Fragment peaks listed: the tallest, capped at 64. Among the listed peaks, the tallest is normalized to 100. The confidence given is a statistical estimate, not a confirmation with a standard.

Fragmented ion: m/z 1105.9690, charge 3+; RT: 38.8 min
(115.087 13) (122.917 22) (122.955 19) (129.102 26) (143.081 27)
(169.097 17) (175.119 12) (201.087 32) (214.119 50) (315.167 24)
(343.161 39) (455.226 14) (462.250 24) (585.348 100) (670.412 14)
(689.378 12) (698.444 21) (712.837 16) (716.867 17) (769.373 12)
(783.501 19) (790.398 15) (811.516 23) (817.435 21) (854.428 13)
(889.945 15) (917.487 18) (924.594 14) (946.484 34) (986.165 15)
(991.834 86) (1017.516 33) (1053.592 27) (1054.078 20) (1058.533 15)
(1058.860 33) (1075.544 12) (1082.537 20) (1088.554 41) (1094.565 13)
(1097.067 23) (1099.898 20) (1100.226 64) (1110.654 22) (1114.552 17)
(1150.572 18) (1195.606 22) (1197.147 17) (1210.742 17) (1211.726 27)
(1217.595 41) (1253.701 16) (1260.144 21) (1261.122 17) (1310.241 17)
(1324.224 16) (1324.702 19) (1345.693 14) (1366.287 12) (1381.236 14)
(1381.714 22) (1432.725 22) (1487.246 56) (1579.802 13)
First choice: KLSDILLGEKIPLDVVNEQTGEIIIPANRK, 0.90
Calculated monoisotopic mass: 3314.8813 Da
Matched intensity: 21%
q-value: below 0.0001
From protein: DNA-directed RNA polymerase subunit beta (rpoB, B2UQY2)
Protein positions: 925-954
Order not shown by the fragments: K1-L6, G8-I11, P12-Q19, G21-E22, P26-K30
Labelled peaks: 129.10: y1-H2O+, 585.35: y5+, 670.41: b6+, 698.44: y6+, 783.50: b7+, 811.52: y7+, 924.59: y8+, 1053.59: y19++, 1110.65: y10+, 1210.74: b11+, 1211.73: y11+, 1366.29: b25++
Probable co-eluting peptide: AAAEPDNKELQEQLAQFSKEAAEQQVALCR (3+, m/z 1105.88): 143.08: b2+, 175.12: y1+, 214.12: b3+, 343.16: b4+, 462.25: y4+, 689.38: y6+, 817.44: y7+, 946.48: y8+, 1017.52: y9+, 1088.55: y10+, 1217.60: y11+, 1345.69: y12+, 1432.73: y13+, 1579.80: y14+

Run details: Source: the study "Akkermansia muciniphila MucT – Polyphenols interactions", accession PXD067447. The sample under study is from Akkermansia muciniphila ATCC BAA-835. Conditions of this sample: strain: MucT (ATCC BAA-835); material: cells; medium: basal medium; treatment: vehicle control; time: 21 h. Protease: trypsin. These are HCD spectra acquired on Orbitrap Exploris 480.